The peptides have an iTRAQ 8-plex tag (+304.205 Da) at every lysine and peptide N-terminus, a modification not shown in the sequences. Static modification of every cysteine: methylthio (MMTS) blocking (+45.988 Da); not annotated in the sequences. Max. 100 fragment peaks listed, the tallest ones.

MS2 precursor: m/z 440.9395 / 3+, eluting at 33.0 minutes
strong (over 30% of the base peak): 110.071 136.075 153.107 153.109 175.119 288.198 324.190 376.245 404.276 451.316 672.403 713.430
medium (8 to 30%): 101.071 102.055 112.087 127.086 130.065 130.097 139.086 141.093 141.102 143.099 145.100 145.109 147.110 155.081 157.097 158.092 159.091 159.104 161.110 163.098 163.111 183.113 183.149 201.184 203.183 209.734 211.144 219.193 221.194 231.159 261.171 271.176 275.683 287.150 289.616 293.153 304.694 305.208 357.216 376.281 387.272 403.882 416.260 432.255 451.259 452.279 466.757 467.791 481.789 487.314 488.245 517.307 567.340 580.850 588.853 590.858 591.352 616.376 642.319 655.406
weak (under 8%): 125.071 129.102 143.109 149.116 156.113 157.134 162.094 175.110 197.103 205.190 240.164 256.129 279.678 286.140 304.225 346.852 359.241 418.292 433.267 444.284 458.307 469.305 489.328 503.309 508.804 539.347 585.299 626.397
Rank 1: FRPGTVALR
ID confidence: 99%
Mods: only the fixed ones
Calculated mass: 1319.7981 Da
Mass error: -1.0 ppm
Share of listed intensity explained: 21%
Order not shown by the fragments: G4-T5
Peak labels:
- 112.087: immonium R-NH3
- 158.092: y1-NH3
- 175.119: y1
- 256.129: int. PGT
- 271.176: y2-NH3
- 304.694: b2²⁺
- 357.216: y7²⁺
- 359.241: y3
- 432.255: b5²⁺
- 452.279: b1
- 458.307: y4
- 481.789: b6²⁺
- 517.307: b7²⁺
- 591.352: b2-NH3
- 616.376: y6
- 713.430: y7

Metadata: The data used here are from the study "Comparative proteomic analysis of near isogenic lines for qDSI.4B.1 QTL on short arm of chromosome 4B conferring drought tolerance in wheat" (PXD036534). The biological source of the sample is Triticum aestivum. Sample details: strain: near-isogenic line pair qDSI.4B.1-8; material: flag leaf; time: 7 days after anthesis; fraction: 8. The peptides come from proteins digested with trypsin. For these measurements the instrument was Q Exactive HF.